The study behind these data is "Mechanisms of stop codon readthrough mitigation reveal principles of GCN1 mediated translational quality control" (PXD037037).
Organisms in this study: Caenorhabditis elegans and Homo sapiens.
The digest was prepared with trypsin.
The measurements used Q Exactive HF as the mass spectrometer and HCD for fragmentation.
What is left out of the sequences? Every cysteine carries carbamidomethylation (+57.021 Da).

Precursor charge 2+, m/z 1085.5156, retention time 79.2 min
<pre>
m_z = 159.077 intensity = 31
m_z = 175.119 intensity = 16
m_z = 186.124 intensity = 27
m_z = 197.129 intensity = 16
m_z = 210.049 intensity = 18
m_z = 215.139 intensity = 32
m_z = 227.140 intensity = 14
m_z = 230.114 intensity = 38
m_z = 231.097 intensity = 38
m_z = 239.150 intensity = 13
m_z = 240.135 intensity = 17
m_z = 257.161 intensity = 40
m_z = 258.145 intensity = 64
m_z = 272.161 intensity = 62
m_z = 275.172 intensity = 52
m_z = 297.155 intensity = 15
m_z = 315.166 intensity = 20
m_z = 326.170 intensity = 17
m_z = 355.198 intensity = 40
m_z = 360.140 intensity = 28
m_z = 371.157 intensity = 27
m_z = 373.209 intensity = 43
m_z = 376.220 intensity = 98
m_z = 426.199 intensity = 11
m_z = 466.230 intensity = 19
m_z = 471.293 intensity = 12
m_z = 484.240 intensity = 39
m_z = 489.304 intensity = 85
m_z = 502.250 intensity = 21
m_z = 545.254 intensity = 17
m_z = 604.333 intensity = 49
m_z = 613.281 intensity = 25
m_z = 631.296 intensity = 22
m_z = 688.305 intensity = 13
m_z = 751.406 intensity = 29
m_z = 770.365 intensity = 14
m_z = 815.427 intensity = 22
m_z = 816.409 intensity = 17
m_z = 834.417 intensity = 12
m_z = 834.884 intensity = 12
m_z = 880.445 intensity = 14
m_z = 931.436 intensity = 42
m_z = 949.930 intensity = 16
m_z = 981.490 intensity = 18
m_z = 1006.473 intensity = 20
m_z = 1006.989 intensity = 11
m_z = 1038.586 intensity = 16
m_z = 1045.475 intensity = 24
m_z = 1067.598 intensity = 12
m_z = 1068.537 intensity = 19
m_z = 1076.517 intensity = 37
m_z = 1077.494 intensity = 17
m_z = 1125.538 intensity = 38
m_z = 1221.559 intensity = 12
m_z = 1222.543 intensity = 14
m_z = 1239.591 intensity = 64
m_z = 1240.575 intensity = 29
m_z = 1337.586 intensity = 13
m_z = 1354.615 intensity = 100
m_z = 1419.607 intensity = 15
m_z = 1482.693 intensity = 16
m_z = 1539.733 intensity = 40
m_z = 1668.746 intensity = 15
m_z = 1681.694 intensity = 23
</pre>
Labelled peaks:
275.172,y2 +QK
376.220,y3 +T
489.304,y4 +L
604.333,y5 +D
751.406,y6 +F
880.445,y7 +E
981.490,y8 +T
1068.537,y9 +S
1125.538,y10 +G
1239.591,y11 +N
1354.615,y12 +N(+0.98)
1482.693,y13 +K
1539.733,y14 +G
770.365,y14(2+)
1668.746,y15 +E
834.884,y15(2+)
949.930,y17(2+) +TE
1006.473,y18(2+) +L
159.077,b2 +SA
272.161,b3 +L
373.209,b4 +T
502.250,b5 +E
631.296,b6 +E
688.305,b7 +G
816.409,b8 +K
931.436,b9 +N(+0.98)
1045.475,b10 +N
1419.607,b14
1681.694,b16 +FD
257.161,y2-H2O
258.145,y2-NH3
471.293,y4-H2O
1221.559,y11-H2O
1222.543,y11-NH3
1337.586,y12-NH3
355.198,b4-H2O
484.240,b5-H2O
613.281,b6-H2O
1076.517,p-H2O(2+)
186.124,int(GK)
197.129,int(LT-H2O)
215.139,int(LT)
230.114,int(TQ)
231.097,int(TE)
297.155,int(EGK-H2O)
315.166,int(EGK)
360.140,int(TEE)
Call: SALTEEGKN(+0.98)NGSTEFDLTQK (confidence 60%); alternatively SALTEEGKNN(+0.98)GSTEFDLTQK (confidence 40%)
The fragments leave the site open.
Protein: Large ribosomal subunit protein uL3 (rpl-3, P50880)
Position in protein: 290-309
Observed mass: 2169.017 Da